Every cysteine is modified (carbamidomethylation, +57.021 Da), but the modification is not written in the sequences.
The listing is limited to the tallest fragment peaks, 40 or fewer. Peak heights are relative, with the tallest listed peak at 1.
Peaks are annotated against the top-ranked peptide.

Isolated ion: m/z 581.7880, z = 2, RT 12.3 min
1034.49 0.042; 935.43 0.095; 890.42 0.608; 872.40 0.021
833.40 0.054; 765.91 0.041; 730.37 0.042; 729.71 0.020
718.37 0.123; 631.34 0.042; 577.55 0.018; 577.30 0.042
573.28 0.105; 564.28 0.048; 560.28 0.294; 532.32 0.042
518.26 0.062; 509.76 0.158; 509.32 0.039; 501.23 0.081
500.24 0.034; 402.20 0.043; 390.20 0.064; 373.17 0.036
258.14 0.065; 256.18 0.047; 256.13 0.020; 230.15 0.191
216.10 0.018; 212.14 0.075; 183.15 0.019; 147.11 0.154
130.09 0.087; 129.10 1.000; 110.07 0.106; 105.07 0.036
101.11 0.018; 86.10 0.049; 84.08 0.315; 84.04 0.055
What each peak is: immonium E-H2O at 84.04, immonium K-NH3 at 84.08, immonium L/I at 86.10, immonium K at 101.11, y1-H2O at 129.10, y1-NH3 at 130.09, y1 at 147.11, b2-NH3 at 256.13, y2-H2O at 258.14, y3-NH3 at 373.17, y3 at 390.20, y4-H2O at 500.24, y4-NH3 at 501.23, y9(2+) at 509.76, y4 at 518.26, precursor-NH3(2+) at 573.28, y5 at 631.34, y6 at 718.37, y7 at 833.40, y8-H2O at 872.40, y8 at 890.42
Best hit: (carb)-TKGDSIQNEK
Confidence: very strong
Molecular formula: C46H79N15O20; Mass error: -1.0 ppm; Matched intensity: 71%; Organism: Homo sapiens; Order taken from the database: N8-E9

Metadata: This one is from Homo sapiens. The sample: strain: U2OS; treatment: hydroxyurea; time: 24 h; extract: His10-SUMO-2 conjugate purification (denaturing). The proteins had been digested by trypsin. Tandem mass spectra were obtained by HCD.